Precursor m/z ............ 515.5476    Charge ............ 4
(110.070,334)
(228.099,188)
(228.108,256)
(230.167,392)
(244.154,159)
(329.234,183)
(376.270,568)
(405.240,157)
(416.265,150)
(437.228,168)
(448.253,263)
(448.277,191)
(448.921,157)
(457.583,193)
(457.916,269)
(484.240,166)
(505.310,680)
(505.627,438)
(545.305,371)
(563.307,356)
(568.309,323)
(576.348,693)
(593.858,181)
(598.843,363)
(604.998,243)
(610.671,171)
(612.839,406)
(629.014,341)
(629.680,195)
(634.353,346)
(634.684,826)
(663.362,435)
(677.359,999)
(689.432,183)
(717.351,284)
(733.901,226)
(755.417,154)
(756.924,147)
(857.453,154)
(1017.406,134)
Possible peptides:
#1 (+229.16)-VSEGDRLRVELAEK(+229.16) (confidence 0.99)
Modifications: a TMT 6/10/11-plex tag on the N-terminus and a TMT 6/10/11-plex tag on K14
Molecular formula: C83[13C]8H157N23[15N]2O28
Monoisotopic mass: 2058.1839 Da
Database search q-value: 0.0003
Protein match: Myosin-10 (Myh10, Q61879)
Taxon: Mus musculus
Precursor neutral mass: 2058.161 Da
Fragment ions:
(110.070,334) (none)
(228.099,188) (none)
(228.108,256) (none)
(230.167,392) (intact tag)
(244.154,159) (y2-H2O 2+)
(329.234,183) (b1)
(376.270,568) (y1)
(405.240,157) (none)
(416.265,150) (b2)
(437.228,168) (b6 2+)
(448.253,263) (none)
(448.277,191) (y9 3+)
(448.921,157) (none)
(457.583,193) (b10 3+)
(457.916,269) (b10 3+ iso1)
(484.240,166) (none)
(505.310,680) (y2)
(505.627,438) (y11 3+)
(545.305,371) (b3)
(563.307,356) (b8-NH3 2+)
(568.309,323) (none)
(576.348,693) (y3)
(593.858,181) (y8 2+)
(598.843,363) (none)
(604.998,243) (none)
(610.671,171) (none)
(612.839,406) (b9-NH3 2+)
(629.014,341) (none)
(629.680,195) (none)
(634.353,346) (none)
(634.684,826) (none)
(663.362,435) (none)
(677.359,999) (b10-NH3 2+)
(689.432,183) (y4)
(717.351,284) (b5)
(733.901,226) (b11-NH3 2+)
(755.417,154) (none)
(756.924,147) (none)
(857.453,154) (y13-NH3 2+)
(1017.406,134) (none)

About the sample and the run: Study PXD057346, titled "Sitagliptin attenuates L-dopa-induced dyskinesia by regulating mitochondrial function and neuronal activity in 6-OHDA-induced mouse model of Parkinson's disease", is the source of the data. The sample under study is from Mus musculus. Sample conditions: run type: fraction series; material: striatum; mixed conditions: vehicle + L-dopa and sitagliptin + L-dopa; fraction: fraction 09. Digestion protease: trypsin. For these measurements the instrument was Orbitrap Exploris 240 and fragmentation was done by HCD.